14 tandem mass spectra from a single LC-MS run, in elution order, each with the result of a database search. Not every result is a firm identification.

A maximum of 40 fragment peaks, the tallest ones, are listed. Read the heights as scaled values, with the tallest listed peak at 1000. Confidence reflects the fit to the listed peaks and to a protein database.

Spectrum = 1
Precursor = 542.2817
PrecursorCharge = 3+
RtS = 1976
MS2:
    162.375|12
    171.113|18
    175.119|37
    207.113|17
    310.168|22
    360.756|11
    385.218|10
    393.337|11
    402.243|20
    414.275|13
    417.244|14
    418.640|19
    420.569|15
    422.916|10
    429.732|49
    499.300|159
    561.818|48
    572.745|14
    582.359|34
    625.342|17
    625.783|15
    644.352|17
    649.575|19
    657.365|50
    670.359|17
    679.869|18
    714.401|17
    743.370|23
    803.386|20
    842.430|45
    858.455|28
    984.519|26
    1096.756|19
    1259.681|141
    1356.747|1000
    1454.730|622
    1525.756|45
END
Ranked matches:
1. VAPHRVEIGS(ph)PNLR (99%)
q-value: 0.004; Protein: SH3 and PX domain-containing protein 2A (LOC113073980, A0A6P6N294); Stretches of unproven order: P3-S10, N12-L13
What each peak is: 171.11 b2 | 175.12 y1 | 385.22 y3-NH3 | 402.24 y3 | 499.30 y4 | 561.82 y10-H3PO4++ | 625.34 y6-H3PO4 | 714.40 y13-H3PO4++ | 1259.68 y11-H3PO4 | 1356.75 y12-H3PO4 | 1454.73 y12 | 1525.76 y13

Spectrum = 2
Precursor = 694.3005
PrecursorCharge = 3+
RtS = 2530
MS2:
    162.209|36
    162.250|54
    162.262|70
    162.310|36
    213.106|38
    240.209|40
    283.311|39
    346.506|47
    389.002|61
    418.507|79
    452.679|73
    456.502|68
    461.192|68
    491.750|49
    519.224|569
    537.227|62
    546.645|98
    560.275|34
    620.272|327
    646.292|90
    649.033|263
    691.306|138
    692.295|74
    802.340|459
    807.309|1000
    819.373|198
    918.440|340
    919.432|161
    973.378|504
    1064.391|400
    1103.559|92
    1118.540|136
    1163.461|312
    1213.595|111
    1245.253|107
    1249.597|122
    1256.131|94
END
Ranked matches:
1. RPC(cam)DYDPC(cam)VVQATPC(cam)DK (99%)
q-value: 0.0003; Stretches of unproven order: R1-Y5, P14-K17
What each peak is: 452.68 b7++ | 519.22 y4 | 620.27 y5 | 691.31 y6 | 692.30 b5 | 802.34 y7-NH3 | 807.31 b6 | 819.37 y7 | 918.44 y8 | 1064.39 b8 | 1163.46 b9

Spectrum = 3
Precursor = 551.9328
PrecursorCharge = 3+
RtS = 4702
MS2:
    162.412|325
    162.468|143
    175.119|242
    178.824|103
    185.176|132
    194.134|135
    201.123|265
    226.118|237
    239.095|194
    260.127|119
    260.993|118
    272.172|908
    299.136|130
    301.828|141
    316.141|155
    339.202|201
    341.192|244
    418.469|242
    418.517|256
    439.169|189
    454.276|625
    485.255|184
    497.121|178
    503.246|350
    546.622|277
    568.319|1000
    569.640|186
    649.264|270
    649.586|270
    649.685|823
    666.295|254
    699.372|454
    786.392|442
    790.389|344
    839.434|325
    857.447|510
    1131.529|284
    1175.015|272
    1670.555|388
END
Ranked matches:
1. KMPQLTASMNIS(ph)PR (99%)
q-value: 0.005; Stretches of unproven order: K1-Q4, L5-S8, N10-I11
What each peak is: 175.12 y1 | 226.12 int(PQ) | 272.17 y2 | 339.20 int(PQL) | 341.19 y3-H3PO4 | 439.17 y3 | 454.28 y4-H3PO4 | 485.26 b4 | 568.32 y5-H3PO4 | 649.26 y5-NH3 | 666.30 y5 | 786.39 y7-H3PO4 | 839.43 b8-H2O | 857.45 b8

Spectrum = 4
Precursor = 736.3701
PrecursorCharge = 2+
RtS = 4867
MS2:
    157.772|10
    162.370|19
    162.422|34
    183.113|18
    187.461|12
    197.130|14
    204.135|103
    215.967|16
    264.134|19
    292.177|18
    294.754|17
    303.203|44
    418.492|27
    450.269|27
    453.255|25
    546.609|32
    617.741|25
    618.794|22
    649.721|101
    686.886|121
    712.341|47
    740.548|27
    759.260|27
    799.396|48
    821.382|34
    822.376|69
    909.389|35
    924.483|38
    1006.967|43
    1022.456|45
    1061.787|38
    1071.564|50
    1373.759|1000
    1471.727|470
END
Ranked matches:
1. RNS(ph)LGSDVIFVGK (60%)
2. RNSLGS(ph)DVIFVGK (40%)
Positional isomers that this scan does not fully resolve.
Protein: 5'-3' exoribonuclease (LOC113093348, A0A6P6P1K4)
What each peak is under the best match: 204.14 y2 | 303.20 y3 | 450.27 y4 | 453.26 b4-H3PO4 | 712.34 b7-H3PO4 | 909.39 b8 | 924.48 b9-H3PO4 | 1022.46 b9 | 1071.56 b10-H3PO4 | 1471.73 precursor

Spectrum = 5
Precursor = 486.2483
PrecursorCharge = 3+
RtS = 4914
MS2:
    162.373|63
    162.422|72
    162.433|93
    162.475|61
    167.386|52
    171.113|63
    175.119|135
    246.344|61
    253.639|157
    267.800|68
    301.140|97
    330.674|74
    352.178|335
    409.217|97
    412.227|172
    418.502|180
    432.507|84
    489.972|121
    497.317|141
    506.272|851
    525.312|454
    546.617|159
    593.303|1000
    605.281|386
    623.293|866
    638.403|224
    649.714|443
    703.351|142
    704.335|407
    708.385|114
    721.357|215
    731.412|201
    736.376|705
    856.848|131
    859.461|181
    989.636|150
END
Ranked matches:
1. RVS(ph)SLLQSPSFR (80%)
2. RVSS(ph)LLQSPSFR (15%)
Positional isomers that this scan does not fully resolve.
Protein: Beta-adducin-like (LOC113048732, A0A6P6K2D1)
What each peak is under the best match: 175.12 y1 | 253.64 y4++ | 352.18 y6-H2O++ | 409.22 y3 | 412.23 b4-H3PO4 | 506.27 y4 | 525.31 b5-H3PO4 | 593.30 y5 | 605.28 b5-H2O | 623.29 b5 | 638.40 b6-H3PO4 | 703.35 y6-H2O | 704.34 y6-NH3 | 708.39 a6 | 721.36 y6 | 736.38 b6

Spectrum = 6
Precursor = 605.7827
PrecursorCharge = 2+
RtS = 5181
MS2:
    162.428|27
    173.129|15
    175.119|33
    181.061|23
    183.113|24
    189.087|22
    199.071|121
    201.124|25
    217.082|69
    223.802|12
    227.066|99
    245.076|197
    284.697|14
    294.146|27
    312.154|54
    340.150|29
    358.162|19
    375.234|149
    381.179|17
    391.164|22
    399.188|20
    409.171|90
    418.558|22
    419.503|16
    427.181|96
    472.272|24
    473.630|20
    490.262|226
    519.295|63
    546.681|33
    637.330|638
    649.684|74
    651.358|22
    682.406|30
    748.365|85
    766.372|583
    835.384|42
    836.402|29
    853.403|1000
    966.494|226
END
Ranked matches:
1. EDLSEFDSLR (99%)
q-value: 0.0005; Stretches of unproven order: E1-D2, S8-L9
What each peak is: 173.13 int(LS-CO) | 175.12 y1 | 183.11 int(LS-H2O) | 201.12 int(LS) | 217.08 a2 | 227.07 b2-H2O | 245.08 b2 | 340.15 b3-H2O | 358.16 b3 | 375.23 y3 | 427.18 b4-H2O | 490.26 y4 | 637.33 y5 | 748.37 y6-H2O | 766.37 y6 | 853.40 y7 | 966.49 y8

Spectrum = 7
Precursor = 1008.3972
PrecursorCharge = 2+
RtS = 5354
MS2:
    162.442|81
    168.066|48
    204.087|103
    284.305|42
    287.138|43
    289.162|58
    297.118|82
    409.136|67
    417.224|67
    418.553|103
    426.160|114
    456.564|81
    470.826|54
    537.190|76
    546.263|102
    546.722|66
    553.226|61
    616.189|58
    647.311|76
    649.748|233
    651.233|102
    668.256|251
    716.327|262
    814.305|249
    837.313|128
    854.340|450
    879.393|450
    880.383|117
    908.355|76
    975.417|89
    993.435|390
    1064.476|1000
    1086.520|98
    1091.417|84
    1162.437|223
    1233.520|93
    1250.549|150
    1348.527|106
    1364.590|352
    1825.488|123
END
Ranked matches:
1. (pyro)-QANEQNWANYS(ph)TEQNR (95%)
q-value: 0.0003; Stretches of unproven order: Q1-N3, Q5-N6, N9-Y10, N15-R16
What each peak is: 289.16 y2 | 297.12 b3 | 409.14 b4-NH3 | 417.22 y3 | 426.16 b4 | 537.19 b5-NH3 | 546.26 y4 | 647.31 y5 | 651.23 b6-NH3 | 668.26 b6 | 716.33 y6-H3PO4 | 814.31 y6 | 837.31 b7-NH3 | 854.34 b7 | 879.39 y7-H3PO4 | 908.36 b8-NH3 | 993.44 y8-H3PO4 | 1064.48 y9-H3PO4 | 1091.42 y8 | 1162.44 y9 | 1250.55 y10-H3PO4 | 1348.53 y10 | 1364.59 y11-H3PO4

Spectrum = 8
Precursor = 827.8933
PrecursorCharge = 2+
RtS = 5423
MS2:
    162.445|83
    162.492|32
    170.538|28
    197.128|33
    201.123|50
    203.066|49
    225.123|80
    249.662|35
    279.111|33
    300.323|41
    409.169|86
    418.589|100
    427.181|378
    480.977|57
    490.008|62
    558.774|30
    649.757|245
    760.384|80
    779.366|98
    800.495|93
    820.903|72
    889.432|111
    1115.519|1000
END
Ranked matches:
1. (pyro)-QLSDIPEEGDTAATPK (90%)
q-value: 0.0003; Stretches of unproven order: Q1-L2, S3-D4, P6-E7, G9-K16
What each peak is: 197.13 a2 | 201.12 int(LS) | 203.07 int(SD) | 225.12 b2 | 409.17 b4-H2O | 427.18 b4 | 760.38 y8 | 889.43 y9 | 1115.52 y11

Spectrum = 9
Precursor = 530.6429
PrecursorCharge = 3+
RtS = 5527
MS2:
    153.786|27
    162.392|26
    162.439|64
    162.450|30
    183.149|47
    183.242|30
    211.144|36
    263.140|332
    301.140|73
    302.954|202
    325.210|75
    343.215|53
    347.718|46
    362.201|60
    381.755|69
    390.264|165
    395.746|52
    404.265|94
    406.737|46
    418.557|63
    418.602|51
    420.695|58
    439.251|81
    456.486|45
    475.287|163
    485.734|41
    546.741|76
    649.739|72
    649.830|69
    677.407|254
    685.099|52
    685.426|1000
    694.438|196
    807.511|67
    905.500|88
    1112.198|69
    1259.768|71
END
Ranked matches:
1. RKLS(ph)LNIPIITGGK (90%)
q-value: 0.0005; Stretches of unproven order: R1-I7, P8-I9, T11-K14
What each peak is: 183.15 int(IP-CO) | 211.14 int(IP) | 343.22 y7++ | 347.72 b6-H3PO4++ | 362.20 y4 | 404.27 b7-H3PO4++ | 475.29 y5 | 685.43 y7 | 694.44 b6-H3PO4 | 807.51 b7-H3PO4 | 905.50 b7

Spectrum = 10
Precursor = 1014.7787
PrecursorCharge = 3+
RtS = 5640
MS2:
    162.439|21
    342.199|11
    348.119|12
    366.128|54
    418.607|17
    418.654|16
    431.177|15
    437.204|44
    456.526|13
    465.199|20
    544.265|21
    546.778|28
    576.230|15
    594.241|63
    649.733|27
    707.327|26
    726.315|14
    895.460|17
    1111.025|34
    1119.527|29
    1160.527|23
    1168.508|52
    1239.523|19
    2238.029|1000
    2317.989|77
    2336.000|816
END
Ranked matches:
1. YSDVEIPPSATGYSYAEDSDSGARS(ph)PLK (40%)
2. YSDVEIPPSATGYSYAEDSDS(ph)GARSPLK (5%)
3. YSDVEIPPSATGYSYAEDS(ph)DSGARSPLK (5%)
Positional isomers that this scan does not fully resolve.
What each peak is under the best match: 342.20 int(VEI) | 348.12 b3-H2O | 366.13 b3 | 431.18 int(SDVE) | 437.20 a4 | 465.20 b4 | 576.23 b5-H2O | 594.24 b5 | 707.33 b6 | 1119.53 y22-H3PO4++ | 1160.53 b11 | 1168.51 y22++ | 2238.03 y22-H3PO4 | 2317.99 y22-H2O | 2336.00 y22

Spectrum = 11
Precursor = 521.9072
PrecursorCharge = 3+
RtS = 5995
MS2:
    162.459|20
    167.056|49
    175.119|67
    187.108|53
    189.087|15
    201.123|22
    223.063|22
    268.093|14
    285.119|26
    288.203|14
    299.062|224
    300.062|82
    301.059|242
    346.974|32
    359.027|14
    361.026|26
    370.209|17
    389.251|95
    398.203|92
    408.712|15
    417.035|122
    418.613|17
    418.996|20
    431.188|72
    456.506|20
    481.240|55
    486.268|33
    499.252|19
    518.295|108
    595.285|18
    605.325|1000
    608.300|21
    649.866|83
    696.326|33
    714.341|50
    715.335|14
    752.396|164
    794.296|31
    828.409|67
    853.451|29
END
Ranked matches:
1. S(ph)QSLTNTFSETLR (55%)
2. SQS(ph)LTNTFSETLR (35%)
3. SQSLT(ph)NTFSETLR (5%)
Positional isomers that this scan does not fully resolve.
Protein: Synapsin-3 (syn3, A0A6P6K4U1)
What each peak is under the best match: 175.12 y1 | 201.12 int(SL) | 285.12 b3-H3PO4 | 288.20 y2 | 389.25 y3 | 398.20 b4-H3PO4 | 499.25 b5-H3PO4 | 518.30 y4 | 605.33 y5 | 714.34 b7-H3PO4 | 752.40 y6 | 853.45 y7

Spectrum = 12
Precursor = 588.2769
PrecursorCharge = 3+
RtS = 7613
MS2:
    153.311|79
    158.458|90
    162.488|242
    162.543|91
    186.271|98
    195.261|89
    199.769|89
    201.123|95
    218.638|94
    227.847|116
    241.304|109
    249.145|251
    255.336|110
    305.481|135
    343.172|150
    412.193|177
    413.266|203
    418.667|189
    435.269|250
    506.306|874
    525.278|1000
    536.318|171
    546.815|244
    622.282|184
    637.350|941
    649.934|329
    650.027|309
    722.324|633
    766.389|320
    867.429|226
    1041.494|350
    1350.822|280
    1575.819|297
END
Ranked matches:
1. RADS(ph)LVSSTEMALFR (99%)
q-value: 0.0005; Stretches of unproven order: R1-D3, S4-V6, L13-R15
What each peak is: 343.17 b3 | 412.19 b4-H3PO4 | 435.27 y3 | 506.31 y4 | 525.28 b5-H3PO4 | 637.35 y5 | 722.32 b6 | 766.39 y6 | 867.43 y7 | 1041.49 y9

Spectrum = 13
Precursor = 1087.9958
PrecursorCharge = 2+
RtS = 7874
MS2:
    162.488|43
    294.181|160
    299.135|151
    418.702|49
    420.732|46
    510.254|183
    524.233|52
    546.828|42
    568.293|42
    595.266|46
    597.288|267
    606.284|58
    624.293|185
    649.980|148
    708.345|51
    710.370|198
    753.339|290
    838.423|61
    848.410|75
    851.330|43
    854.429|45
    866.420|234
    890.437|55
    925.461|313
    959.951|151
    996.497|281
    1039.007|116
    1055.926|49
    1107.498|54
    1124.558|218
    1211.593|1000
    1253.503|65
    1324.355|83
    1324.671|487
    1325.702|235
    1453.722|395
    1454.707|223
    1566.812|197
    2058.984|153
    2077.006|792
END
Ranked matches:
1. SAAS(ph)PDLELSQASQLSSEFK (95%)
2. S(ph)AASPDLELSQASQLSSEFK (5%)
Positional isomers that this scan does not fully resolve.
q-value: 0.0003; Stretches of unproven order: S1-D6, S17-E18, F19-K20
What each peak is under the best match: 294.18 y2 | 299.14 b4-H3PO4 | 510.25 y4 | 568.29 int(PDLEL) | 597.29 y5 | 624.29 b7-H3PO4 | 710.37 y6 | 753.34 b8-H3PO4 | 838.42 y7 | 851.33 b8 | 866.42 b9-H3PO4 | 925.46 y8 | 996.50 y9 | 1039.01 precursor-H3PO4++ | 1124.56 y10 | 1211.59 y11 | 1324.67 y12 | 1453.72 y13 | 1566.81 y14

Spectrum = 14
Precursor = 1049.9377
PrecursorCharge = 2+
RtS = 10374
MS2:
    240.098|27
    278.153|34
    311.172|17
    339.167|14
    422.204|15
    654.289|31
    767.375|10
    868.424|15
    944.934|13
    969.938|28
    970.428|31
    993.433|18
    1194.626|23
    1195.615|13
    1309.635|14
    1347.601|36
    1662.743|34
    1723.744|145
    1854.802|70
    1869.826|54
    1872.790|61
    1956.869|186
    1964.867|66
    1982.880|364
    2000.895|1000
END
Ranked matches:
1. AS(ph)GVT(ph)VDDNVLTIFNDMK (90%)
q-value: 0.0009; Protein: Cofilin-1 (cfl1, A0A6P6L9Z3); Stretches of unproven order: A1-D7, N9-L11, F14-D16, M17-K18
What each peak is: 278.15 y2 | 654.29 y5 | 767.38 y6 | 868.42 y7 | 1194.63 y10 | 1309.64 y11 | 1347.60 b13-H3PO4 | 1723.74 b16-H3PO4 | 1854.80 b17-H3PO4

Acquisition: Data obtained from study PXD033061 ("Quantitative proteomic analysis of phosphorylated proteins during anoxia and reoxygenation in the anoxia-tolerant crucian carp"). The biological source of the sample is Carassius carassius. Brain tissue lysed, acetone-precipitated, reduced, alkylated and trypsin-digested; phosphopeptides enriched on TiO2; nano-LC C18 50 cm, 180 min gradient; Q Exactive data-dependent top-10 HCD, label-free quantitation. Digestion: trypsin. Data acquired on Q Exactive.